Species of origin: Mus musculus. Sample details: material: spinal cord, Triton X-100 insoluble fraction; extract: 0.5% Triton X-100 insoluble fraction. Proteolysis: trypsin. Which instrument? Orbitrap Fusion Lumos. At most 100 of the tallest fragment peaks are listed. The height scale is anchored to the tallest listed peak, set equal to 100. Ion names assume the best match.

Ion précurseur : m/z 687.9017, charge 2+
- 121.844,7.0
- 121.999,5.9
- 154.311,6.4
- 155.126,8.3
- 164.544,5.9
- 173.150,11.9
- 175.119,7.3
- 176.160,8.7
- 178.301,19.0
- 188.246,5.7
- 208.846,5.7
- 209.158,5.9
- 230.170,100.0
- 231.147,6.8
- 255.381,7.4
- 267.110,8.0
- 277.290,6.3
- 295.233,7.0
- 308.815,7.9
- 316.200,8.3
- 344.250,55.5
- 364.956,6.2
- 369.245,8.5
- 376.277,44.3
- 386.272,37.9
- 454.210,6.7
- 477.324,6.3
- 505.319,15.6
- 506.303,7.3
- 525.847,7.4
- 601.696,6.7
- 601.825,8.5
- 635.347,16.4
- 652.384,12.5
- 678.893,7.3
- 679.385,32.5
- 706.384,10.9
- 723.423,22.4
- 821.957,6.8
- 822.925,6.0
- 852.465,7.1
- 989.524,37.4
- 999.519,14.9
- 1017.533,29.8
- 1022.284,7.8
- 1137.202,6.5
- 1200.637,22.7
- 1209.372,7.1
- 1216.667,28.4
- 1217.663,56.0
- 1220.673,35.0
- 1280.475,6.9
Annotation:
376.277	y1+ +K(+229.16)
505.319	y2+ +E
852.465	y5+ +EAF
989.524	y6+ +H
386.272	b1+ +(+229.16)-R
652.384	b3+ +HE
723.423	b4+ +A
999.519	b6+ +FE
506.303	b2-NH3+
635.347	b3-NH3+
706.384	b4-NH3+
678.893	parent-H2O++
679.385	parent-NH3++
230.170	cleaved tag
Proposed peptide: (+229.16)-RHEAFEK(+229.16) (firm)
Mass error: +4.9 ppm
Explained intensity: 44%
Precursor neutral mass: 1373.789 Da
Residues whose order the peaks leave open: none